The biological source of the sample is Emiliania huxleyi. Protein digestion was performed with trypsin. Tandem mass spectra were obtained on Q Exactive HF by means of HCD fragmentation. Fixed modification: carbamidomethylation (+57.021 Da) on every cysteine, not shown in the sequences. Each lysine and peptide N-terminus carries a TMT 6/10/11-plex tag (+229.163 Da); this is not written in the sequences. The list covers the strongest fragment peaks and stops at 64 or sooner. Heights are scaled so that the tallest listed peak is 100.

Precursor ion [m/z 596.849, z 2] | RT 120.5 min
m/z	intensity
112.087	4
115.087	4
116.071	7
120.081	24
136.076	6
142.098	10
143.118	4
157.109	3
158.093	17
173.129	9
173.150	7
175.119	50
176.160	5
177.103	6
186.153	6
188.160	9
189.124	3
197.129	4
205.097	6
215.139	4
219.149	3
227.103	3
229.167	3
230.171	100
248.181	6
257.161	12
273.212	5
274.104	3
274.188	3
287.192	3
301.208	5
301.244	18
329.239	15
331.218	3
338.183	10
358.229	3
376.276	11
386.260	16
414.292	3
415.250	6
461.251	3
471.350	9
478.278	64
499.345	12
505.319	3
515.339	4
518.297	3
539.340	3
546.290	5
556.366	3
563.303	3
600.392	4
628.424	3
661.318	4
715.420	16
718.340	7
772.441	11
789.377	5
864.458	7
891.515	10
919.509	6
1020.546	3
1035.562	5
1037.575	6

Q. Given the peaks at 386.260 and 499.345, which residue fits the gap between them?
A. The gap amounts to 113.085; the matching residue is leucine or isoleucine (L/I) at residue mass 113.084.

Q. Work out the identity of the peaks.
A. imm(R-NH3) at 112.087, imm(F) at 120.081, y1-H2O at 157.109, y1-NH3 at 158.093, y1 at 175.119, int(GF-CO) at 177.103, int(IT-H2O) at 197.129, int(GF) at 205.097, int(IT) at 215.139, whole tag at 230.171, y2-NH3 at 257.161, int(TDG) at 274.104, y2 at 274.188, a1 at 301.244, b1 at 329.239, b2 at 386.260, y4-NH3 at 461.251, a3 at 471.350, y4 at 478.278, b3 at 499.345, b4 at 600.392, b5 at 715.420, b6 at 772.441, y8 at 864.458, a7 at 891.515, b7 at 919.509

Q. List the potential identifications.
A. VGITDGFVR
Confidence: 99%